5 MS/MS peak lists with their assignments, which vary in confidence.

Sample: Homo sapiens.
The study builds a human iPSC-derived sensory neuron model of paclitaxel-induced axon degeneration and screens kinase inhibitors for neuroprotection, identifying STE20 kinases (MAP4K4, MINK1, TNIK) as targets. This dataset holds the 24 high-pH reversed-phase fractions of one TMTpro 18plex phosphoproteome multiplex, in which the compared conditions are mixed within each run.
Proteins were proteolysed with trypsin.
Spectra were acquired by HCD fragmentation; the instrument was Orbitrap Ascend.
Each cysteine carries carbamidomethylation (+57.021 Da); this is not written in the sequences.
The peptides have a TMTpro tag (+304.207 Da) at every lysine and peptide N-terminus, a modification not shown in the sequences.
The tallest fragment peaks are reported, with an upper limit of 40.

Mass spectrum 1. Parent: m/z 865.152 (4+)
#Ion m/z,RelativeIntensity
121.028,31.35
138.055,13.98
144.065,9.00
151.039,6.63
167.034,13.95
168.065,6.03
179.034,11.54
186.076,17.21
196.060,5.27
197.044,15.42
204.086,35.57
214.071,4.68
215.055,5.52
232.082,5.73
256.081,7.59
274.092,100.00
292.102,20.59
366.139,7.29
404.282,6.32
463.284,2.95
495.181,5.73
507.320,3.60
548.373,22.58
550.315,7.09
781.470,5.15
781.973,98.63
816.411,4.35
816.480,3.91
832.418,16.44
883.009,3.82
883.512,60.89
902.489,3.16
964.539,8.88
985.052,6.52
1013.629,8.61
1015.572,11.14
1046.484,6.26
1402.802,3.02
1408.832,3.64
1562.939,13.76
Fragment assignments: {"NeuAc-H2O": 274.09, "Y0++": 781.97, "Y1++": 883.51, "HexNAc": 204.09, "y2+": 548.37, "NeuAc": 292.10, "HexNAc-H2O": 186.08, "HexNAc fragment": 138.06, "Y0+": 1562.94, "b8+": 1015.57, "HexNAc fragment": 144.07, "y7+": 1013.63, "HexHexNAc": 366.14, "b3+": 550.32, "HexNAc-2H2O": 168.07, "y7++": 507.32, "b7+": 902.49, "b2+": 463.28}
Sequence: ASSPPGTLPK and O-linked sugar of composition HexNAc2Hex2NeuAc4 (+1894.646 Da), position not fixed by the fragments
Estimated confidence: 90%

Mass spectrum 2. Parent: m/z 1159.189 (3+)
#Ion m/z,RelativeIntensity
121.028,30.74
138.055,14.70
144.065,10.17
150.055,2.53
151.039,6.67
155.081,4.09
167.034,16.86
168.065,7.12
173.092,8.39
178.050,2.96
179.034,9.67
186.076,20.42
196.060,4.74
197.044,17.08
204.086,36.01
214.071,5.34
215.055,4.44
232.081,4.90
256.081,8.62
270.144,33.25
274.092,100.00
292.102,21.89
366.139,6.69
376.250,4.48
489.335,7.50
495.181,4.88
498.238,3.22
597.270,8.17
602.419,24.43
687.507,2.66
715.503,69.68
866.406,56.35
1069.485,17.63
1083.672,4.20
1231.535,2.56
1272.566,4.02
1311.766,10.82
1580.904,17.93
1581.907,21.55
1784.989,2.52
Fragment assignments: {"NeuAc-H2O": 274.09, "b4+": 715.50, "y9+": 866.41, "HexNAc": 204.09, "y3+": 270.14, "b3+": 602.42, "NeuAc": 292.10, "Y0+ 13C": 1581.91, "HexNAc-H2O": 186.08, "Y0+": 1580.90, "HexNAc fragment": 138.06, "b10+": 1311.77, "HexNAc fragment": 144.07, "y2+": 173.09, "int(PPSSPM)": 597.27, "b2+": 489.34, "HexNAc-2H2O": 168.07, "HexHexNAc": 366.14, "b1+": 376.25, "b8+": 1083.67, "y2-H2O+": 155.08, "y5+": 498.24, "a4+": 687.51}
Sequence: ALLIPPSSPMPGP + O-linked sugar of composition HexNAc2Hex2NeuAc4 (+1894.646 Da) (site open)
Estimated confidence: 90%

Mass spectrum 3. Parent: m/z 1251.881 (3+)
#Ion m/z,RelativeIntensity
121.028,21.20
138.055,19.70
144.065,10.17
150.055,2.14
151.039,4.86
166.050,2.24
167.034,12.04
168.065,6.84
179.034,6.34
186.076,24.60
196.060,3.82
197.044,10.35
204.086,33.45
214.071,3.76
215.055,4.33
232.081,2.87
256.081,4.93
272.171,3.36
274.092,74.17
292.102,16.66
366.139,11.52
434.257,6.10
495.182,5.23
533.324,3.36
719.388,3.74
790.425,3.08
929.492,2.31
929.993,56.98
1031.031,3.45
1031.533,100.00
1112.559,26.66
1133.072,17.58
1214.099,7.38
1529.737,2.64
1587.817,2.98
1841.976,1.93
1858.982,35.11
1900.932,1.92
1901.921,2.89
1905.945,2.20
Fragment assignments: nothing assigned
Sequence: not identified

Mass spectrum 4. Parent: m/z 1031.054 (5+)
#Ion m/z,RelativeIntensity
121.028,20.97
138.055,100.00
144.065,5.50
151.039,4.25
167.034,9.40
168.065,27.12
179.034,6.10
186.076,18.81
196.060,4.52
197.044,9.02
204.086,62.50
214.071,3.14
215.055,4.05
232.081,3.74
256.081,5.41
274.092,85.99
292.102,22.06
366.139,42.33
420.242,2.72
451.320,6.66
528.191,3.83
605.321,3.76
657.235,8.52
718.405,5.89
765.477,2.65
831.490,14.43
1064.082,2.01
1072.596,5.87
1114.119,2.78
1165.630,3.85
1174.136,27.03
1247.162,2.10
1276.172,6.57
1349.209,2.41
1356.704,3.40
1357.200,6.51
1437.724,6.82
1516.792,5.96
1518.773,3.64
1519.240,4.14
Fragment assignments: {"HexNAc fragment": 138.06, "NeuAc-H2O": 274.09, "HexNAc": 204.09, "HexHexNAc": 366.14, "HexNAc-2H2O": 168.07, "Y1++": 1174.14, "NeuAc": 292.10, "HexNAc-H2O": 186.08, "b5+": 831.49, "HexHexNAcNeuAc": 657.24, "Y4++": 1437.72, "y1+": 451.32, "Y3++ 13C": 1357.20, "b4+": 718.41, "Y0++": 1072.60, "HexNAc fragment": 144.07, "Hex2HexNAc": 528.19, "b3+": 605.32, "Y3++": 1356.70, "b1+": 420.24, "y4+": 765.48, "Y1+Fuc++": 1247.16}
Sequence: DGQLLPSSN[Glycan:HexNAc5Hex6Fuc1NeuAc3]YSNIK
Estimated confidence: 90%
Mods: an N-glycan of composition HexNAc5Hex6Fuc1NeuAc3 on N9
Order not shown by the fragments: G2-Q3, P6-Y10, S11-I13

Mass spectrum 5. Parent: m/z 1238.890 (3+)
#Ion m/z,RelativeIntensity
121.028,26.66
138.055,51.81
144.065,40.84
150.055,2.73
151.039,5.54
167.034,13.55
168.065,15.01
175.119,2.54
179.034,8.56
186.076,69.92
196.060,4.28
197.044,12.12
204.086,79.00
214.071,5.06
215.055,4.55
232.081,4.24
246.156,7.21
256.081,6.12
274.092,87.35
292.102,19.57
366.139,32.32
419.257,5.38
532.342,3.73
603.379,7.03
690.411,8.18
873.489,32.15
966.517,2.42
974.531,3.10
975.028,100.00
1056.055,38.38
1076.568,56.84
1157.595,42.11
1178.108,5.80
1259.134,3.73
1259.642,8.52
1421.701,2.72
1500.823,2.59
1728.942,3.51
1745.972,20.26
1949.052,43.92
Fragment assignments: {"Y1++": 975.03, "NeuAc-H2O": 274.09, "HexNAc": 204.09, "HexNAc-H2O": 186.08, "HexNAc fragment": 138.06, "Y1+": 1949.05, "HexNAc fragment": 144.07, "HexHexNAc": 366.14, "Y0++": 873.49, "Y0+": 1745.97, "NeuAc": 292.10, "HexNAc-2H2O": 168.07, "b4+": 690.41, "y2+": 246.16, "b3+": 603.38, "b1+": 419.26, "b2+": 532.34, "b12+": 1500.82, "y1+": 175.12}
Sequence: NLASPSPSTLVEAR plus O-linked sugar of composition HexNAc3Hex3NeuAc3 (+1968.683 Da), site not determined
Estimated confidence: 90%